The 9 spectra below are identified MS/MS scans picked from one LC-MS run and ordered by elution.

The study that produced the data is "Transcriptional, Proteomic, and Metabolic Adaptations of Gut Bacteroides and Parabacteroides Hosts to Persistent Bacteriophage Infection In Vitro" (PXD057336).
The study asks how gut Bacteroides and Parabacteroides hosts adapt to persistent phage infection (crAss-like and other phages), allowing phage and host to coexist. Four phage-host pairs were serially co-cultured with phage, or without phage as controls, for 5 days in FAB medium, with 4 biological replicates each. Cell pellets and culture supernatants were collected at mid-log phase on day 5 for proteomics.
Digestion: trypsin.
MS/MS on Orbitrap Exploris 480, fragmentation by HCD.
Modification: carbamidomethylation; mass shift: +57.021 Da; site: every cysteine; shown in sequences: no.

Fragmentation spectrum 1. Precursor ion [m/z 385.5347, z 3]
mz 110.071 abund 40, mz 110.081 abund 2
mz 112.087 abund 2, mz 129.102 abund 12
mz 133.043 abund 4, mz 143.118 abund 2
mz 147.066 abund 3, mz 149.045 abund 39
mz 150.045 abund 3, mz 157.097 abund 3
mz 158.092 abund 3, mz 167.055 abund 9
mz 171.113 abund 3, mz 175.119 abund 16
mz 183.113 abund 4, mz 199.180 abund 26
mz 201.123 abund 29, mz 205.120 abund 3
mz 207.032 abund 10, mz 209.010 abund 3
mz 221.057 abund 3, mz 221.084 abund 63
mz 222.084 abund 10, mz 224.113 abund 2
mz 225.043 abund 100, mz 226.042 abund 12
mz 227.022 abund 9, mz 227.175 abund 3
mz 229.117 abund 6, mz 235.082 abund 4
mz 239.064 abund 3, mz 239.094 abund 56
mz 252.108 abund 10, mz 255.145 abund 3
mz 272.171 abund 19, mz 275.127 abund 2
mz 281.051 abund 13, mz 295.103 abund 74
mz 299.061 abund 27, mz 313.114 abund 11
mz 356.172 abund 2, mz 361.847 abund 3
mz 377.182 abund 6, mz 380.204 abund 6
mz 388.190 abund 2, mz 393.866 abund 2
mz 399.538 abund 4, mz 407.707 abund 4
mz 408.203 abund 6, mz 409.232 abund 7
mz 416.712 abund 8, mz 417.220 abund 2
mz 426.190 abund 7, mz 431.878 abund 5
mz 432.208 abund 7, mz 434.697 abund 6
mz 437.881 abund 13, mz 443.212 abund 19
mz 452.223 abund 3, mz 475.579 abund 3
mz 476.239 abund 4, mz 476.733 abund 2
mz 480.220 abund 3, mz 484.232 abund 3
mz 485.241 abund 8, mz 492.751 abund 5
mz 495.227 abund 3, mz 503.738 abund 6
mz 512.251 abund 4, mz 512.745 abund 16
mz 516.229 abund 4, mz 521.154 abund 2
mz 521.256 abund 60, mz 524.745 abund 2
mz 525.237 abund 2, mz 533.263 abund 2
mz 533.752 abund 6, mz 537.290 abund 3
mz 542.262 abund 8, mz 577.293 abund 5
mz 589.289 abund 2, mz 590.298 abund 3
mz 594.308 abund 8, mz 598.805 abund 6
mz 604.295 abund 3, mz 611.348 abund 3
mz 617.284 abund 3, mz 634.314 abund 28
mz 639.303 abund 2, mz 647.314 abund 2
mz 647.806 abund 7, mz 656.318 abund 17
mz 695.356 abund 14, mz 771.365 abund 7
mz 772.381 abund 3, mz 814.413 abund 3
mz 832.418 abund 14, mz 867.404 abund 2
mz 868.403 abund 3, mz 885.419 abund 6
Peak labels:
  110.07 H immonium
  112.09 R-NH3 immonium
  143.12 a2
  158.09 y1-NH3
  171.11 b2
  175.12 y1
  377.18 y3
  434.70 y8-NH3++
  443.21 y8++
  484.23 y9-NH3++
  512.25 y10-H2O++
  512.75 y10-NH3++
  521.26 y10++
  577.29 y5
  617.28 y6-NH3
  634.31 y6
  867.40 y8-H2O
  885.42 y8
Best hit: IGVNHGSLSDR [very strong, 99%]
Calculated monoisotopic mass: 1153.5840 Da; Precursor error: -1.5 ppm; Bond coverage: 7 of 10
Probably co-isolated: LIDLNHHTGQHPR, charge 4, m/z 385.20; its peaks: b2 227.18, y2 272.17, y3 409.23, y4 537.29, y5 594.31, y6 695.36, y7 832.42

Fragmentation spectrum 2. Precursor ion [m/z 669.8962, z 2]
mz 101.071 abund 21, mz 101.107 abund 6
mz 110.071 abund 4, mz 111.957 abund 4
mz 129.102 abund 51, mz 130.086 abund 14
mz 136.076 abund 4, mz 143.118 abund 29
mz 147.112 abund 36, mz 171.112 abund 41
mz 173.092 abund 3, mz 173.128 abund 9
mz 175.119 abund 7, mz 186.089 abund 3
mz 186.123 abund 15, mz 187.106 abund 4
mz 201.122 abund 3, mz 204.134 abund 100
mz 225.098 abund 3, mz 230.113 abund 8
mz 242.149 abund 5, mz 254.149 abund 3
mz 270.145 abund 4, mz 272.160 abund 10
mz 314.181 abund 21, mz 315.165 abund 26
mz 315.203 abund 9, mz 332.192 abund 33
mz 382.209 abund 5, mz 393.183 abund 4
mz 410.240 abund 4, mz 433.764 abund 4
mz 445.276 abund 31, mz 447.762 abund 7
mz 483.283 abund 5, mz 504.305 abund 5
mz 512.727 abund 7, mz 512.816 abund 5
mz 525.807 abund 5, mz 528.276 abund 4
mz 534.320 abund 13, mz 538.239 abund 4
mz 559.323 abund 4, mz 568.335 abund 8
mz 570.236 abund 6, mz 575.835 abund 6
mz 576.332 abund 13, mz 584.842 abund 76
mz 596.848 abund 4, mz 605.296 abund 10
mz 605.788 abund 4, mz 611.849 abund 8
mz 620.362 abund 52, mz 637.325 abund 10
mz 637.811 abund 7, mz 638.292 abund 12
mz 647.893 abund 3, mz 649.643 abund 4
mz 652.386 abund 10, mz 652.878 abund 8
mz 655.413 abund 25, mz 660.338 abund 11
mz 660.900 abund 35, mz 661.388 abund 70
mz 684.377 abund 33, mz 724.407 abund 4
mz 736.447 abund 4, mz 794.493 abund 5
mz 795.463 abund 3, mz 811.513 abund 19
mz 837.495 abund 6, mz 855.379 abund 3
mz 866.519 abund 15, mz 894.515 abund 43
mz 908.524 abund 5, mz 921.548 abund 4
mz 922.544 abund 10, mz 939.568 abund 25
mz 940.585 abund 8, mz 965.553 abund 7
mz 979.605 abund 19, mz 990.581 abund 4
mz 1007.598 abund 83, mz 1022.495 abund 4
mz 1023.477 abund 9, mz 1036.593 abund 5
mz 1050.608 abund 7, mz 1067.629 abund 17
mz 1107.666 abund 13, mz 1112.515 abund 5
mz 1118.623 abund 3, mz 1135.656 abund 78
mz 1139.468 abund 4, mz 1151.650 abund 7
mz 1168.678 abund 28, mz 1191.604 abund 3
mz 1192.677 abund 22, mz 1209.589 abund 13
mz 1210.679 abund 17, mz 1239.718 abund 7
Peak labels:
  101.07 Q immonium
  101.11 K immonium
  129.10 y1-H2O
  130.09 y1-NH3
  143.12 a2
  147.11 y1
  171.11 b2
  173.09 int. AT
  186.12 y2-H2O
  187.11 y2-NH3
  204.13 y2
  230.11 int. TQ
  242.15 int. LQ
  254.15 b3-H2O
  272.16 b3
  314.18 y3-H2O
  315.17 y3-NH3
  332.19 y3
  382.21 b4-H2O
  445.28 y4
  447.76 b8++
  504.31 b9++
  525.81 y9-NH3++
  528.28 b5
  534.32 y9++
  559.32 b10-H2O++
  568.34 b10++
  575.84 y10-H2O++
  576.33 y10-NH3++
  584.84 y10++
  596.85 b11++
  611.85 y11-NH3++
  620.36 y11++
  655.41 y6
  661.39 precursor-NH3++
  684.38 b6
  794.49 y7-NH3
  811.51 y7
  866.52 a8
  894.52 b8
  922.54 y8-NH3
  939.57 y8
  979.61 a9
  1007.60 b9
  1050.61 y9-NH3
  1067.63 y9
  1107.67 a10
  1118.62 b10-NH3
  1135.66 b10
  1151.65 y10-NH3
  1168.68 y10
  1192.68 b11
  1239.72 y11
Best hit: VATQQRPILQGK [very strong, 99%]
Calculated monoisotopic mass: 1337.7779 Da; Precursor error: -0.1 ppm; Bond coverage: 10 of 11

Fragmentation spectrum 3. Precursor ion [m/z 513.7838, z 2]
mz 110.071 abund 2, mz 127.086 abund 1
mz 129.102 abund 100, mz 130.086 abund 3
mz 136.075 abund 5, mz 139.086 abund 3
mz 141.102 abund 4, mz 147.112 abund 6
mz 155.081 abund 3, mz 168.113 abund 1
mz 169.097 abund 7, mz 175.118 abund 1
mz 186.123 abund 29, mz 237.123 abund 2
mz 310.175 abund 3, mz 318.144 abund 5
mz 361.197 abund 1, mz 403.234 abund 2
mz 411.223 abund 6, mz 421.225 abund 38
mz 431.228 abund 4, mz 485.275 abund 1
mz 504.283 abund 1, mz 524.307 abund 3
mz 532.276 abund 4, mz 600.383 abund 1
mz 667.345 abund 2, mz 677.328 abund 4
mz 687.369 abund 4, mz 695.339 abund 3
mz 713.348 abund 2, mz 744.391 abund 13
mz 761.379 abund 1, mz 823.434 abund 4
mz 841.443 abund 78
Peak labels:
  127.09 int. PG-CO
  129.10 y1-H2O
  130.09 y1-NH3
  136.08 Y immonium
  147.11 y1
  155.08 int. PG
  168.11 b2-H2O
  169.10 b2-NH3
  186.12 b2
  310.18 y2
  318.14 int. PGY
  411.22 y3
  421.23 y7++
  431.23 int. PGYL
  485.28 y8++
  524.31 y4
  532.28 int. PGYLT
  687.37 y5
  695.34 int. PGYLTY
  744.39 y6
  823.43 y7-H2O
  841.44 y7
Best hit: GKPGYLTYK [very strong, 99%]
Calculated monoisotopic mass: 1025.5546 Da; Precursor error: -1.5 ppm; Bond coverage: 8 of 8

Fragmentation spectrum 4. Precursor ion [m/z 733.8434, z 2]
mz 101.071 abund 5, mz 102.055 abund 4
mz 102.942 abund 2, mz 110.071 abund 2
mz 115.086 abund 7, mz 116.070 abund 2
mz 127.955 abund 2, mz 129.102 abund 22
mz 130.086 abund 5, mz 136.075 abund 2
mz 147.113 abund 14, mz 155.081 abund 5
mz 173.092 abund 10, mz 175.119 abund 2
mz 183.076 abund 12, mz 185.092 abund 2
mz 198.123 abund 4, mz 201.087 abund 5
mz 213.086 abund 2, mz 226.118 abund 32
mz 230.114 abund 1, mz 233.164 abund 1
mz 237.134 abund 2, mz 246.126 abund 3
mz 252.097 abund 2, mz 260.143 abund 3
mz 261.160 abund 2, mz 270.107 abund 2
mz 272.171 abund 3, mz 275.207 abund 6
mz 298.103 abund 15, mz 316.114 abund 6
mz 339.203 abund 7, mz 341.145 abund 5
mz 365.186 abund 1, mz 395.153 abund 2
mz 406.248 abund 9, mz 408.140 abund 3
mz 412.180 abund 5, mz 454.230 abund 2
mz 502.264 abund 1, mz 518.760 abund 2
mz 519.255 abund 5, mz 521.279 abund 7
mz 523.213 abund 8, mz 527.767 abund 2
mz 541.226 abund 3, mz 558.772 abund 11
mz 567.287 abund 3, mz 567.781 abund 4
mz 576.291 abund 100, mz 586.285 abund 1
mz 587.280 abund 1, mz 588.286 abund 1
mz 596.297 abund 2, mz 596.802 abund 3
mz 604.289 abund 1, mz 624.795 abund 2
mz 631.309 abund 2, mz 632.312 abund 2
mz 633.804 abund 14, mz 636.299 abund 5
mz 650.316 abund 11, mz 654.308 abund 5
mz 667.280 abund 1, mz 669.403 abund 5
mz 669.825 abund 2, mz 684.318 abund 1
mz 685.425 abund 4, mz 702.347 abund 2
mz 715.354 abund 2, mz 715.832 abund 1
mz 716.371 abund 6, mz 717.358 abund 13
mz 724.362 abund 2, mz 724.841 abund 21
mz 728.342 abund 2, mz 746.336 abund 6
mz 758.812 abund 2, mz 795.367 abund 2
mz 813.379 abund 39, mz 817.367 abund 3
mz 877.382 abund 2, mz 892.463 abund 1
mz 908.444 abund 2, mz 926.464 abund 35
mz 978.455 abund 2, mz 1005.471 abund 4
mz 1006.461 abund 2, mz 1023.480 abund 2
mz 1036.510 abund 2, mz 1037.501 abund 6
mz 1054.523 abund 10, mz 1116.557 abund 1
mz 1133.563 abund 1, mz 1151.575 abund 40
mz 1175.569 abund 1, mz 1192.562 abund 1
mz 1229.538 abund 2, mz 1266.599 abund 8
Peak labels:
  101.07 Q immonium
  102.06 a1
  129.10 y1-H2O
  130.09 y1-NH3
  136.08 Y immonium
  147.11 y1
  173.09 a2
  183.08 b2-H2O
  185.09 int. DP-CO
  198.12 int. PQ-CO
  201.09 b2
  213.09 int. DP
  226.12 int. PQ
  260.14 int. MK
  275.21 y2
  298.10 b3-H2O
  316.11 b3
  339.20 int. PQL
  341.15 int. DPQ
  395.15 b4-H2O
  406.25 y3
  408.14 int. YED
  412.18 int. ADPQ
  454.23 int. DPQL
  502.26 int. PQLY
  518.76 y8-H2O++
  519.26 y8-NH3++
  521.28 y4
  523.21 b5-H2O
  527.77 y8++
  541.23 b5
  567.29 y9-H2O++
  567.78 y9-NH3++
  576.29 y9++
  624.80 y10-H2O++
  631.31 int. PQLYE
  632.31 y5-H2O
  633.80 y10++
  636.30 b6-H2O
  650.32 y5
  654.31 b6
  724.84 precursor-H2O++
  746.34 int. PQLYED
  795.37 y6-H2O
  813.38 y6
  817.37 b7
  926.46 y7
  1036.51 y8-H2O
  1037.50 y8-NH3
  1054.52 y8
  1133.56 y9-H2O
  1151.58 y9
  1266.60 y10
Best hit: EADPQLYEDMKK [very strong, 99%]
Calculated monoisotopic mass: 1465.6759 Da; Precursor error: -2.5 ppm; Bond coverage: 10 of 11

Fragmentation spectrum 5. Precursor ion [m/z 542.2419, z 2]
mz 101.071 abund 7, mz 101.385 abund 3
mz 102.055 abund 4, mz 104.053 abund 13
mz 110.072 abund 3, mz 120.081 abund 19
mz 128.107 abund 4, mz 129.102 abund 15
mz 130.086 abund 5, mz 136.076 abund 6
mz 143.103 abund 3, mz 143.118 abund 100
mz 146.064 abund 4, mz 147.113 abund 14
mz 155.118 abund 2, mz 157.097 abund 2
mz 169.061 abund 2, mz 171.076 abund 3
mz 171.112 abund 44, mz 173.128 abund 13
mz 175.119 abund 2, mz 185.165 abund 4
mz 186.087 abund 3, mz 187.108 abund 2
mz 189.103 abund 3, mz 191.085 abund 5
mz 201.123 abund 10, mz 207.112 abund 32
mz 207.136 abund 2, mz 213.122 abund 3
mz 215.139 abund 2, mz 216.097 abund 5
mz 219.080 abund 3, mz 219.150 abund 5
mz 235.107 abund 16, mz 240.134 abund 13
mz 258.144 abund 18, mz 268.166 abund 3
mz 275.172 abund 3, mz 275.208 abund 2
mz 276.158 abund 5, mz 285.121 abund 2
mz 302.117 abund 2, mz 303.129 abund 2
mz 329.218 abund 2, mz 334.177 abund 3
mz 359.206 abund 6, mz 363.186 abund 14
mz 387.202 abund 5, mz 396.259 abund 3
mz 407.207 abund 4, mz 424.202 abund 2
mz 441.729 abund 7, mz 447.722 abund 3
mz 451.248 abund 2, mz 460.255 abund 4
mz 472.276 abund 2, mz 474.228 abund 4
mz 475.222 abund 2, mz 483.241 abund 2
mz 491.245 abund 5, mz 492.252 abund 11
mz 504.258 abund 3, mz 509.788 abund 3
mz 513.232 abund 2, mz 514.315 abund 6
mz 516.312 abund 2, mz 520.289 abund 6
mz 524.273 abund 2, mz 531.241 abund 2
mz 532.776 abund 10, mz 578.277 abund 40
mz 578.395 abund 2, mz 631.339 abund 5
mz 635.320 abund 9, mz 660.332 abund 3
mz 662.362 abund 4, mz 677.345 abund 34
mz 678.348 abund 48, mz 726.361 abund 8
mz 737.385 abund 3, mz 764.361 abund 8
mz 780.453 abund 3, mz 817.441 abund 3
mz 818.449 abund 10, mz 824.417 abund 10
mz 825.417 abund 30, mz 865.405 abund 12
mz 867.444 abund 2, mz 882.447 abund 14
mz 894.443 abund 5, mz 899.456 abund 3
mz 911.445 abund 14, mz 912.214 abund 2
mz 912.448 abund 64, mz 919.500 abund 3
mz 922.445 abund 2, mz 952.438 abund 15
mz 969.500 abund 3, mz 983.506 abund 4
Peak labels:
  102.06 E immonium
  104.05 M immonium
  175.12 y1
  191.09 a2
  219.08 b2
  302.12 b3-H2O
  407.21 y3
  424.20 y7-H2O++
  520.29 y4
  635.32 y5
  764.36 y6
  865.41 y7
  952.44 y8
Best hit: MSTEDIMTR [strong, 90%]
Calculated monoisotopic mass: 1082.4736 Da; Precursor error: -4.0 ppm; Bond coverage: 7 of 8
Probably co-isolated: GLSFVSQSEK, charge 2, m/z 541.28; its peaks: y1 147.11, b2 171.11, b3 258.14, y3 363.19, y4 491.25, y5 578.28, y6 677.35, y7 824.42, y8 911.45

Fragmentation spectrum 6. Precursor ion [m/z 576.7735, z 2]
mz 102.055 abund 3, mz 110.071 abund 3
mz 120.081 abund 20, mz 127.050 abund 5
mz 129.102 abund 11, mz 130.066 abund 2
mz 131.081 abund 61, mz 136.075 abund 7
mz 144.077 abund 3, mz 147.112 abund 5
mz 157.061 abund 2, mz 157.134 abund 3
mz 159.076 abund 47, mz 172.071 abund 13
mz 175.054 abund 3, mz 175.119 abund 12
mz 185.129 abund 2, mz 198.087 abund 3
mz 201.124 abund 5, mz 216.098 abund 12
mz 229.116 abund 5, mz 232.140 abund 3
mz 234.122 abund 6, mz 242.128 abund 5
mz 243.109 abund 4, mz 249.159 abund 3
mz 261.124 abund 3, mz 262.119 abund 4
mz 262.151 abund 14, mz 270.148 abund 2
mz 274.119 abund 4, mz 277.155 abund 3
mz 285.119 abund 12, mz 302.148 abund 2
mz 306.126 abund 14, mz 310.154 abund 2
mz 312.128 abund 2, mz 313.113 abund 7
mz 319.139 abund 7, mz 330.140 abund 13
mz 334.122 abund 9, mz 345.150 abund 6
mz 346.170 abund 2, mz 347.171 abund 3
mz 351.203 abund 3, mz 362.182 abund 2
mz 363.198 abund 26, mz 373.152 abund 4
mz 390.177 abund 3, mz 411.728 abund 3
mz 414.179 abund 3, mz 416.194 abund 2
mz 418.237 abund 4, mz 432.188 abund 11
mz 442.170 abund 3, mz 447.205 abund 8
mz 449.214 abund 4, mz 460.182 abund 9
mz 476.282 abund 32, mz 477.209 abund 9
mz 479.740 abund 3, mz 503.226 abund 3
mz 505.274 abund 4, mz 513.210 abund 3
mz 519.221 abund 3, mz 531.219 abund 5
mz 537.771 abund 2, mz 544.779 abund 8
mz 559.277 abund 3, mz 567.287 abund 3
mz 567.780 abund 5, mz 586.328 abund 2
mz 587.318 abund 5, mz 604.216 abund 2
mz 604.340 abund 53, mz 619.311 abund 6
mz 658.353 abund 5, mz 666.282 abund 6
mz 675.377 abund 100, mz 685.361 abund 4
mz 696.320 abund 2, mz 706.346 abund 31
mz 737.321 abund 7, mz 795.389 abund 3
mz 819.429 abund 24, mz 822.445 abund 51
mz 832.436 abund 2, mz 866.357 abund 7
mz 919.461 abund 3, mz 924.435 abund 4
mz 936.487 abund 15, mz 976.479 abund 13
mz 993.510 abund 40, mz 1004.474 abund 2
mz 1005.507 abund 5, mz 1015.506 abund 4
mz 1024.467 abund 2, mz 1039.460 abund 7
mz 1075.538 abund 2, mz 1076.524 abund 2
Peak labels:
  175.12 y1
  232.14 y2
  306.13 a2
  334.12 b2
  418.24 y4
  447.21 b3
  505.27 y5
  544.78 precursor-CH4SO++
  619.31 y6
  706.35 y7
  819.43 y8
  1005.51 y9
Best hit: M[+15.9949]WLSNSSVGR [strong, 90%]
Calculated monoisotopic mass: 1151.5393 Da; Precursor error: -6.0 ppm; Bond coverage: 8 of 9
Probably co-isolated: SAGNFAQLTSR, charge 2, m/z 576.29; its peaks: b2 159.08, b3 216.10, y2 262.15, b4 330.14, y3 363.20, y4 476.28, b5 477.21, y5 604.34, y6 675.38, y7 822.45, y8 936.49, y9 993.51

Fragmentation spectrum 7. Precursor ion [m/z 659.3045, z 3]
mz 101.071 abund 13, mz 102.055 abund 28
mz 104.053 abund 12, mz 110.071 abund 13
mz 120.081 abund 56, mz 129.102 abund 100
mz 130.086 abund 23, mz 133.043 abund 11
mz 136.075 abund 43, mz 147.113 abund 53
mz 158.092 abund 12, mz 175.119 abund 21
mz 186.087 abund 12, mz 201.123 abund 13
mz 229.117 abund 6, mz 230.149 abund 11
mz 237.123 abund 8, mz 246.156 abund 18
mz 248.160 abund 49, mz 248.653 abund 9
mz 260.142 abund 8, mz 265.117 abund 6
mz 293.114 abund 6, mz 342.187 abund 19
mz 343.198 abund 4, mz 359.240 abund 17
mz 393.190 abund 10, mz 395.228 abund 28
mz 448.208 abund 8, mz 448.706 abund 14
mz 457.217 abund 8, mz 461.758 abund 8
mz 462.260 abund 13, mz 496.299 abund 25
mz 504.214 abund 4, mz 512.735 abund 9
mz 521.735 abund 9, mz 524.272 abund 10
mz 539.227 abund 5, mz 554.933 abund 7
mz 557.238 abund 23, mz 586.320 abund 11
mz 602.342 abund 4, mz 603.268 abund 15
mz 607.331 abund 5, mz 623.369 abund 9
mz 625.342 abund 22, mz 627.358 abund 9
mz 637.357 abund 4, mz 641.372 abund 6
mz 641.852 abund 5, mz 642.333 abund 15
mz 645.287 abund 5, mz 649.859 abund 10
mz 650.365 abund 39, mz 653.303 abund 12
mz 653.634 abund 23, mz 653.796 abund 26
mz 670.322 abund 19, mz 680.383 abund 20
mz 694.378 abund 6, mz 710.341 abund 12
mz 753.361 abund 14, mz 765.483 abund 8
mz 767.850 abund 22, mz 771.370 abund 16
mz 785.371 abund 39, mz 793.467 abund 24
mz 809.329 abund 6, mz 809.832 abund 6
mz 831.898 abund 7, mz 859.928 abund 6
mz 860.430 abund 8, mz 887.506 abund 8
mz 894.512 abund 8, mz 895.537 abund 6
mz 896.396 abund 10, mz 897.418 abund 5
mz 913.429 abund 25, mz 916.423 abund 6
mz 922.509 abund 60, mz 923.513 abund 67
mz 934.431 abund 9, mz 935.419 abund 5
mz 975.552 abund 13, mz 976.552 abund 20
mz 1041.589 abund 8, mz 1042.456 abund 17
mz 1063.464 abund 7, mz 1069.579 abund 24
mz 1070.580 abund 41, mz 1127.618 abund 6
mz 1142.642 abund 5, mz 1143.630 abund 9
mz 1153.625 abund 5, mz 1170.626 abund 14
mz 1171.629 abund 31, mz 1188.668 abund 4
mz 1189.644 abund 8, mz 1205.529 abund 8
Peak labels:
  101.07 Q immonium
  102.06 E immonium
  104.05 M immonium
  110.07 H immonium
  133.04 C(cam) immonium
  136.08 Y immonium
  158.09 y1-NH3
  175.12 y1
  246.16 y2
  248.65 y4++
  359.24 y3
  393.19 y6++
  448.21 y7-H2O++
  448.71 y7-NH3++
  457.22 y7++
  496.30 y4
  512.74 y8-H2O++
  521.74 y8++
  539.23 b5-H2O
  554.93 y13+++
  557.24 b5
  603.27 y9++
  607.33 y5-H2O
  625.34 y5
  645.29 y10-NH3++
  653.30 precursor-H2O+++
  653.63 precursor-NH3+++
  653.80 y10++
  670.32 b6
  710.34 y11++
  753.36 b7-H2O
  767.85 y12++
  771.37 b7
  785.37 y6
  809.33 b13++
  809.83 b13++ M+1
  831.90 y13++
  896.40 y7-NH3
  897.42 y14++
  913.43 y7
  916.42 b8-H2O
  934.43 b8
  1042.46 y8
  1063.46 b9
  1205.53 y9
Best hit: [-17.0265]-QAMKDITYEQCEHLAR [very strong, 99%]
Calculated monoisotopic mass: 1974.8928 Da; Precursor error: -0.6 ppm; Bond coverage: 14 of 15
Probably co-isolated: NARPALGIEFTK, charge 2, m/z 658.87; its peaks: y1 147.11, b2 186.09, y2 248.16, b3 342.19, y3 395.23, y4 524.27, y5 637.36, b7 680.38, y6 694.38, b8 793.47, b9 922.51, y9 975.55, b10 1069.58, b11 1170.63

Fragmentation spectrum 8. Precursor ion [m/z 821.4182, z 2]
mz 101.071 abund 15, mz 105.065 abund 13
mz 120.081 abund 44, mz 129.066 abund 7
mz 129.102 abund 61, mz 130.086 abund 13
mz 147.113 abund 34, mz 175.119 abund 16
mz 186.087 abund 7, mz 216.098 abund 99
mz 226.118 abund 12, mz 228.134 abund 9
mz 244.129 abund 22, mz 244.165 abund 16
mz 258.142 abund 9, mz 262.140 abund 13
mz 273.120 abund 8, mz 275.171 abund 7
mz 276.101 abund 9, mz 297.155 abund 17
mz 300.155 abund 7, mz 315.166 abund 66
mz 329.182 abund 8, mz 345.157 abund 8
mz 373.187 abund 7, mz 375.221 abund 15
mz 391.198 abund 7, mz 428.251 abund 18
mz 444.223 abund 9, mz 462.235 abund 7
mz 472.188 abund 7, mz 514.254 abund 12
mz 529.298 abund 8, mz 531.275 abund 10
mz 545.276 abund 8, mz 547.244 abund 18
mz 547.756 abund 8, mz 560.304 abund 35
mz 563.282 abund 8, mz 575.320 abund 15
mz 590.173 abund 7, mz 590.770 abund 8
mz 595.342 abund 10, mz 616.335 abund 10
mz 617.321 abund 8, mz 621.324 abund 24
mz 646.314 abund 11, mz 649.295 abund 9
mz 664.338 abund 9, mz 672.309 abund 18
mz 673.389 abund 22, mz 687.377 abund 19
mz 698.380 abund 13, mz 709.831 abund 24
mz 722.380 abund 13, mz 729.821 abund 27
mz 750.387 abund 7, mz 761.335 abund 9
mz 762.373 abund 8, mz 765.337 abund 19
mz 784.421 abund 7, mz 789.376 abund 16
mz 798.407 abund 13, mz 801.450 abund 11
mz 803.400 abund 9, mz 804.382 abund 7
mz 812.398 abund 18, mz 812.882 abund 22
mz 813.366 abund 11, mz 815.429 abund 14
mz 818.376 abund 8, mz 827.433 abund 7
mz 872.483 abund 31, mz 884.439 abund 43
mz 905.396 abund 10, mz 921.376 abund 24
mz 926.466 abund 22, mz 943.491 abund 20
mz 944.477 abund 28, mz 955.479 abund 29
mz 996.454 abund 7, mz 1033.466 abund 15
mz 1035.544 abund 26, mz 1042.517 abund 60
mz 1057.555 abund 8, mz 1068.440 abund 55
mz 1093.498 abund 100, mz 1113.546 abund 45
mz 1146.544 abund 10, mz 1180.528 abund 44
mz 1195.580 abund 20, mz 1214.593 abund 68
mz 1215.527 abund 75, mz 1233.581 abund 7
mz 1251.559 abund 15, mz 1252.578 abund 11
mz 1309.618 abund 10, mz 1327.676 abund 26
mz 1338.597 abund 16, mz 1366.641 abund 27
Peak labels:
  175.12 y1
  216.10 b2
  297.16 b3-H2O
  315.17 b3
  428.25 b4
  514.25 y4
  529.30 b5
  664.34 y13++
  698.38 y6
  798.41 b9-NH3
  815.43 b9
  884.44 y8
  926.47 b10-H2O
  944.48 b10
  955.48 y9
  1042.52 y10
  1113.55 y11
  1214.59 y12
  1327.68 y13
Best hit: TNVLTASAGEAIMAHR [very strong, 99%]
Calculated monoisotopic mass: 1640.8304 Da; Precursor error: -5.2 ppm; Bond coverage: 11 of 15
Probably co-isolated: GAM[+15.9949]GNCYAQLGQLDK, charge 2, m/z 821.36; its peaks: b2 129.07, y1 147.11, y2 262.14, b3 276.10, y3 375.22, y5 560.30, y6 673.39, y7 801.45, y8 872.48, y9 1035.54, y10 1195.58, y11 1309.62, y12 1366.64

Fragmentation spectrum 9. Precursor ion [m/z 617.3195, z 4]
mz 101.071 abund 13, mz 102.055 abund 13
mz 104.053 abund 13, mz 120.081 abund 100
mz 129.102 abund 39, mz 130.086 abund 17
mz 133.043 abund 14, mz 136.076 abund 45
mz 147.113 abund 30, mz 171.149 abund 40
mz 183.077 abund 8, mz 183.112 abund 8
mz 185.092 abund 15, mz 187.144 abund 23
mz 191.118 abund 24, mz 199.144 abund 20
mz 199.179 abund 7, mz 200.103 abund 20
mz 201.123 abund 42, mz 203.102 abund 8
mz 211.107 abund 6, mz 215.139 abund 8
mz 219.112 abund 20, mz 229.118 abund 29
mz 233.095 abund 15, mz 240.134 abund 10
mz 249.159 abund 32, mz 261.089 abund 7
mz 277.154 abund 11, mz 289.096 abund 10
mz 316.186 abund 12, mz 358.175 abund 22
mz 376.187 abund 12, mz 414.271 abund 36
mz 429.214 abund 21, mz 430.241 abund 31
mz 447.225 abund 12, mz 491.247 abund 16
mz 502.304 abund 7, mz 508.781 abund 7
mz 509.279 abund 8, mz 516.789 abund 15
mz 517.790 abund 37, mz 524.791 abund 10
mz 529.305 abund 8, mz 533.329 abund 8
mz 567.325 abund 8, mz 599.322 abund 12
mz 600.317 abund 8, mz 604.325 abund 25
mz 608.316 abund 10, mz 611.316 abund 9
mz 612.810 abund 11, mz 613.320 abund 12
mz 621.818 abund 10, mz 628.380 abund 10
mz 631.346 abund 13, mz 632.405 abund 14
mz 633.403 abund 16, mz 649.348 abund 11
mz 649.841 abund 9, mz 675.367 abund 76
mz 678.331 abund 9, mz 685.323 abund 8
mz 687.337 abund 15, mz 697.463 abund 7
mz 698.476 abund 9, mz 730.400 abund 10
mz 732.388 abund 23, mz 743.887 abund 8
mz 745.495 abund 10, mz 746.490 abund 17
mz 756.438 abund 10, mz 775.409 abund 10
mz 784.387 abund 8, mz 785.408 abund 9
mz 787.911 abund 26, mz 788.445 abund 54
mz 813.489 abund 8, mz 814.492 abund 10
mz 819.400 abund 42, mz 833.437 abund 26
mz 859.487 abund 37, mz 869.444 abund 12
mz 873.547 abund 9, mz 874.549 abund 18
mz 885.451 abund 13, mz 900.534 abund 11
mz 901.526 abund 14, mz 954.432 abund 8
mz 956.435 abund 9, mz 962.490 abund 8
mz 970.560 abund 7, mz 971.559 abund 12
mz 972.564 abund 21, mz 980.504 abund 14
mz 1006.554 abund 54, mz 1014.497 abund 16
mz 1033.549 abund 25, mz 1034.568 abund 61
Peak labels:
  101.07 Q immonium
  102.06 a1
  104.05 M immonium
  120.08 F immonium
  129.10 y1-H2O
  130.09 y1-NH3
  147.11 y1
  240.13 b2-H2O
  502.30 y4
  612.81 y10++
  613.32 y5-H2O
  621.82 b11++
  631.35 y5
  678.33 b12-H2O++
  687.34 b12++
  732.39 y6
  743.89 b13++
  833.44 y7
  962.49 y8-H2O
  980.50 y8
Best hit: EKIDKLNQADSMIFTTENQLK [strong, 90%]
Calculated monoisotopic mass: 2465.2472 Da; Precursor error: +0.7 ppm; Bond coverage: 8 of 20